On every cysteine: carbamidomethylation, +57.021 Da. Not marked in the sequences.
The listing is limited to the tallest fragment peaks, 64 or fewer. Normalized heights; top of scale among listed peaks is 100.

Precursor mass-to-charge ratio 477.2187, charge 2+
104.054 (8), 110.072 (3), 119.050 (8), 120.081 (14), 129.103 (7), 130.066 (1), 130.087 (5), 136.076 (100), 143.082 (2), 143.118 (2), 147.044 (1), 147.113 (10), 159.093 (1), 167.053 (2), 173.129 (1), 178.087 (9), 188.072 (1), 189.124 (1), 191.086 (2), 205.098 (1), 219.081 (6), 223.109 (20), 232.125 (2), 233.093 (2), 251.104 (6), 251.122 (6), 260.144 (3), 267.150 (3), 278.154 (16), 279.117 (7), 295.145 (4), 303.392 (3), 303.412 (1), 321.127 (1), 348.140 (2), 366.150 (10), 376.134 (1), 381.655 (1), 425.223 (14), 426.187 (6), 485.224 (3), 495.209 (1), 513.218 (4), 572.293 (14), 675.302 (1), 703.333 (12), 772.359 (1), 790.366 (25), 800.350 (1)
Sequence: YSMFFMK
Confidence: firm
PTMs: none; Monoisotopic mass: 952.4187 Da; Precursor mass error: +4.4 ppm; Backbone bonds with an ion: 6 of 6; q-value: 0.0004; Source protein: Sulfide:quinone oxidoreductase, mitochondrial (Sqor, Q9VZF6); Residues: 415-421; Protein's organism: Drosophila melanogaster; Measured neutral mass: 952.423 Da
Annotated peaks: y1 = 147.11, y2 = 278.15, y3 = 425.22, y4 = 572.29, y5 = 703.33, y6 = 790.37, b2 = 251.10, y1-H2O = 129.10, y1-NH3 = 130.09, y2-H2O = 260.14, y6-H2O = 772.36, b2-H2O = 233.09, a2 = 223.11, SM-CO internal = 191.09, SM internal = 219.08, MF-CO internal = 251.12, FF-CO internal = 267.15, MF internal = 279.12, FF internal = 295.15, SMF-H2O internal = 348.14, SMF internal = 366.15, MFF internal = 426.19, SMFF internal = 513.22, imm. M = 104.05, imm. F = 120.08, imm. Y = 136.08

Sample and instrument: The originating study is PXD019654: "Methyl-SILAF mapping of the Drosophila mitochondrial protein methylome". The sample was sourced from Drosophila melanogaster. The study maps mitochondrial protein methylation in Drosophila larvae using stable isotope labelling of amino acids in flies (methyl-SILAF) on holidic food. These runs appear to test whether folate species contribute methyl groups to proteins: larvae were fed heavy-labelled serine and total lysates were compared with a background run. The protein sample was treated with trypsin for digestion. Which fragmentation method? HCD.